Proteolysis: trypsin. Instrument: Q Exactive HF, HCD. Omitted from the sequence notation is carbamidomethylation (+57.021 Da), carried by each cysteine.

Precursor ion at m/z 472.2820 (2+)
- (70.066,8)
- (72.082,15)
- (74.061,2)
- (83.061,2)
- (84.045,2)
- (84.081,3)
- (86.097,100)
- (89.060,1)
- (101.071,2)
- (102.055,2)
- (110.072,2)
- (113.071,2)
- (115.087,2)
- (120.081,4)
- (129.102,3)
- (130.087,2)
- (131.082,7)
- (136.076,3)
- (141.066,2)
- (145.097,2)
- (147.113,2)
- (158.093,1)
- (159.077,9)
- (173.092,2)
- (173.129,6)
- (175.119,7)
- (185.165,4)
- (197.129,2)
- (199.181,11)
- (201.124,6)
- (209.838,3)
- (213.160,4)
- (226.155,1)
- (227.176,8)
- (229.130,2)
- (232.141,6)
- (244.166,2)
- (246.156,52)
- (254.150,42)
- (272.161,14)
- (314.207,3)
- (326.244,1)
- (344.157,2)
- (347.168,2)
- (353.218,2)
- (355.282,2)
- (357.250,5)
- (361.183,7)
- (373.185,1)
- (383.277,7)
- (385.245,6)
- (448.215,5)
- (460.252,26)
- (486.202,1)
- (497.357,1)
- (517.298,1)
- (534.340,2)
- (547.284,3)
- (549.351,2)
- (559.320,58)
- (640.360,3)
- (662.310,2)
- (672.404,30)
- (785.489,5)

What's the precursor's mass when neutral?
(m/z − 1.00728) × 2 = 942.549 Da.

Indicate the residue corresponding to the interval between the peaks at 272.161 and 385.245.
The difference is 113.084, which corresponds to leucine or isoleucine (L/I), residue mass 113.084.

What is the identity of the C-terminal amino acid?
It is arginine (R).

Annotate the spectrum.
175.119 -> y1, 246.156 -> y2, 361.183 -> y3, 460.252 -> y4, 559.320 -> y5, 672.404 -> y6, 785.489 -> y7, 159.077 -> b2, 272.161 -> b3, 385.245 -> b4, 158.093 -> y1-17, 229.130 -> y2-17, 344.157 -> y3-17, 141.066 -> b2-18, 254.150 -> b3-18, 131.082 -> a2, 244.166 -> a3, 357.250 -> a4, 173.129 -> internal SL-28, 185.165 -> internal LV-28, 199.181 -> internal LL-28, 201.124 -> internal SL, 213.160 -> internal LV, 227.176 -> internal LL, 314.207 -> internal SLL, 326.244 -> internal LLV, 72.082 -> Imm-V, 86.097 -> Imm-L/I

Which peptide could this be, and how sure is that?
ASLLVVDAR (99%)